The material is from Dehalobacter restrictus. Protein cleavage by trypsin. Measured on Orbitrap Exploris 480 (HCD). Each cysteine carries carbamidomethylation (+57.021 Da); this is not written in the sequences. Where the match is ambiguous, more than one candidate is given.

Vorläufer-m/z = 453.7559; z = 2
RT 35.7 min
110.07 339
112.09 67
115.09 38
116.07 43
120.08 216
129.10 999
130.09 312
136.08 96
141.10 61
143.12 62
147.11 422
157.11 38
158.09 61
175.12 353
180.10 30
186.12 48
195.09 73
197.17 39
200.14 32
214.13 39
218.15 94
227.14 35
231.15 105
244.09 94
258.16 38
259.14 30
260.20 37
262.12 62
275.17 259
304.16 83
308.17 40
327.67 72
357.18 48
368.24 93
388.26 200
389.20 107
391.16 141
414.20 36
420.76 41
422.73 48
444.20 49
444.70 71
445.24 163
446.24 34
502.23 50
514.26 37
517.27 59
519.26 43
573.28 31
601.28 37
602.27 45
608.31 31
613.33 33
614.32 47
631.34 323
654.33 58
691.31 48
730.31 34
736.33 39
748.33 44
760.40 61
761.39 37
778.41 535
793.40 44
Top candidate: KFNEIGAK (0.60) / KFNELGAK (0.35)
Observed mass: 905.497 Da
Fragment ions (top candidate): imm. F 120.08 | y(1)-H2O 129.10 | y(1)-NH3 130.09 | y(1) 147.11 | y(2)-H2O 200.14 | y(2) 218.15 | int. NE 244.09 | b(2)-H2O 258.16 | b(2)-NH3 259.14 | int. FN 262.12 | y(3) 275.17 | int. NEI 357.18 | y(4) 388.26 | int. FNE 391.16 | int. NEIG 414.20 | parent-NH3(2+) 445.24 | b(4)-NH3 502.23 | b(4) 519.26 | y(6)-H2O 613.33 | y(6) 631.34 | b(7) 760.40 | y(7)-NH3 761.39 | y(7) 778.41